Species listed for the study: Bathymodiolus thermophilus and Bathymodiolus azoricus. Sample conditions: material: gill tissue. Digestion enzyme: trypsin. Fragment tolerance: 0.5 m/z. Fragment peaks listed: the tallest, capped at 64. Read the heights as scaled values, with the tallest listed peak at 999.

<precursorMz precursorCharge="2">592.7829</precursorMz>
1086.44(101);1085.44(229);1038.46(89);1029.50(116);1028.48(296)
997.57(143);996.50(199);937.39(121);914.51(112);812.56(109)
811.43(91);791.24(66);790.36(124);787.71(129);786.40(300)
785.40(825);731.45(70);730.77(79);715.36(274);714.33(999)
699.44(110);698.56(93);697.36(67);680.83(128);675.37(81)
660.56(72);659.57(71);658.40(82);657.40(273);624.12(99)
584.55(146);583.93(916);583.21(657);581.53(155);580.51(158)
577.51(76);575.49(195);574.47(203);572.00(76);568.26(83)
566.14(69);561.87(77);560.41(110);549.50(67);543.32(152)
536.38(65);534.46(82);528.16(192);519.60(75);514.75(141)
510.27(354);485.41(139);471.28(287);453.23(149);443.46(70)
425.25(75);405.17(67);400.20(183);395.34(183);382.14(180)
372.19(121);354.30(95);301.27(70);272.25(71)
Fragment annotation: 395.34 -> y3, 510.27 -> y4, 657.40 -> y5, 714.33 -> y6, 785.40 -> y7, 914.51 -> y8, 1028.48 -> y10, 514.75 -> y10++, 1085.44 -> y11, 543.32 -> y11++, 400.20 -> b5, 471.28 -> b6, 528.16 -> b7, 675.37 -> b8, 790.36 -> b9, 937.39 -> b10, 1038.46 -> b11, 697.36 -> y6-NH3, 382.14 -> b5-H2O, 453.23 -> b6-H2O, 372.19 -> a5, 583.93 -> parent-H2O++, 658.40 -> y5 isotope, 715.36 -> y6 isotope, 786.40 -> y7 isotope, 791.24 -> b9 isotope, 1029.50 -> y10 isotope, 1086.44 -> y11 isotope
Ranked matches:
1) VGGGEAGFDFTK, almost certain
Modified residues: none
Molecular formula: C53H77N13O18
Calculated monoisotopic mass: 1183.5510 Da
Bond coverage: 10 of 11
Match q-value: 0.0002
Neutral mass: 1183.551 Da